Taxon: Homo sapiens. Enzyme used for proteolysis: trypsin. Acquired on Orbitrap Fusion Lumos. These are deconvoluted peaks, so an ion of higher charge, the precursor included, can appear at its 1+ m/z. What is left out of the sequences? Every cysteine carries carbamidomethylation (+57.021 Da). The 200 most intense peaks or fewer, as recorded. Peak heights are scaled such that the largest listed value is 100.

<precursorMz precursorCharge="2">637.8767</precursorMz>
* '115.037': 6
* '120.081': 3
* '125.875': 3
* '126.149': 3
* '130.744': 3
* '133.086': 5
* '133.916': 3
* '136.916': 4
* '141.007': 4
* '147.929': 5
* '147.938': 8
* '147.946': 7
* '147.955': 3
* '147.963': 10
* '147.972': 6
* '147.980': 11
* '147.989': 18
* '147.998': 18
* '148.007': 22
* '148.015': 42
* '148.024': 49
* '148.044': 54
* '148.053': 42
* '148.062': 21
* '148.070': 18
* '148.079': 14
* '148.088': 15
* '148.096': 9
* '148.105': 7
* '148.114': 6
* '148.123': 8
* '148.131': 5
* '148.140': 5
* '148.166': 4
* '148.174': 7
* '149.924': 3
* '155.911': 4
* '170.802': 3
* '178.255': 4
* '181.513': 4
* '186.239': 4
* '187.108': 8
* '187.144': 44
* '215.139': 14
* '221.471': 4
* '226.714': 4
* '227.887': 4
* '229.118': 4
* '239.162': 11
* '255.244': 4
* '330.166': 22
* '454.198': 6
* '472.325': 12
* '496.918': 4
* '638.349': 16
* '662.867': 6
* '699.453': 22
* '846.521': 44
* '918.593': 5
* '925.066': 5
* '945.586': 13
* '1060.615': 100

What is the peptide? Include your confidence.
TLDVFNIILAR
Est. probability: 0.99

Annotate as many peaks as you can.
- 472.325: y4
- 699.453: y6
- 846.521: y7
- 945.586: y8
- 1060.615: y9
- 215.139: b2
- 330.166: b3
- 187.144: a2
- 120.081: imm(F)

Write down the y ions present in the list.
y4, y6, y7, y8 and y9.

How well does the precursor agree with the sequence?
The expected m/z is 637.8770, making the error -0.5 ppm.